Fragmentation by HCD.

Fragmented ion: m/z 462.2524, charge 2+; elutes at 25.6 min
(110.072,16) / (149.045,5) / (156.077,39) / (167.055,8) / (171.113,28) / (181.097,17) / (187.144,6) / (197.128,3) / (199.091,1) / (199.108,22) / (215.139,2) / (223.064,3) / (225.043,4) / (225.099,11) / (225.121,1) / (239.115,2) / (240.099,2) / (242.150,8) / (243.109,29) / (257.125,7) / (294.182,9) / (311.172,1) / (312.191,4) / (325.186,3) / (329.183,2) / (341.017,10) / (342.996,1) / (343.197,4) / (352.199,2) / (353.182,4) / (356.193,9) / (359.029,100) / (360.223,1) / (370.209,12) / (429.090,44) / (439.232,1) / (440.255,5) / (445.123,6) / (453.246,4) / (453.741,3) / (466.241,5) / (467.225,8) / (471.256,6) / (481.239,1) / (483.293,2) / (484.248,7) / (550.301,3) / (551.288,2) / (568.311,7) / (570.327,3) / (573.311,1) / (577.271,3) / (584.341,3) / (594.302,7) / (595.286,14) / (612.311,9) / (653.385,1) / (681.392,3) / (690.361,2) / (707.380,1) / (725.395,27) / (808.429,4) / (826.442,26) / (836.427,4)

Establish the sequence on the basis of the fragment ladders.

Precursor at m/z 462.2524 and 2+, hence neutral mass 922.490 Da.

The y ions, taken from the C-terminus, build up from water plus a proton (19.018):
y1 156.077: +137.059 = H
y2 243.109: +87.032 = S
y3 356.193: +113.084 = L/I
y4 484.248: +128.055 = Q
y5 612.311: +128.063 = Q
y6 725.395: +113.084 = L/I
y7 826.442: +101.047 = T
The last y ion falls 97.06 short of MH+, which corresponds to P

b series, read from the N-terminus, starting from a proton (1.007):
b2 199.108: +198.101 = tentatively P + T, order unknown
b3 312.191: +113.083 = L/I
b4 440.255: +128.064 = Q
b5 568.311: +128.056 = Q
b6 681.392: +113.081 = L/I
Step from the last b ion to MH+ less water: 224.09 = tentatively H + S, order unknown

It matches PTLQQISH, which is 922.487 Da by calculation. Telling L from I takes more than these masses.

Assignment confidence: 0.99
Interpreted peaks: 156.08 y1, 243.11 y2, 356.19 y3, 484.25 y4, 612.31 y5, 725.40 y6, 826.44 y7, 199.11 b2, 312.19 b3, 440.26 b4, 568.31 b5, 681.39 b6, 225.10 y2-H2O, 466.24 y4-H2O, 467.23 y4-NH3, 594.30 y5-H2O, 595.29 y5-NH3, 707.38 y6-H2O, 808.43 y7-H2O, 181.10 b2-H2O, 294.18 b3-H2O, 550.30 b5-H2O, 551.29 b5-NH3, 171.11 a2, 453.25 parent-H2O++, 453.74 parent-NH3++, 187.14 int TL-CO, 197.13 int TL-H2O, 215.14 int TL, 242.15 int LQ, 257.13 int QQ, 311.17 int QIS-H2O, 325.19 int TLQ-H2O, 329.18 int QIS, 343.20 int TLQ, 370.21 int LQQ, 471.26 int TLQQ, 483.29 int LQQI, 110.07 immonium H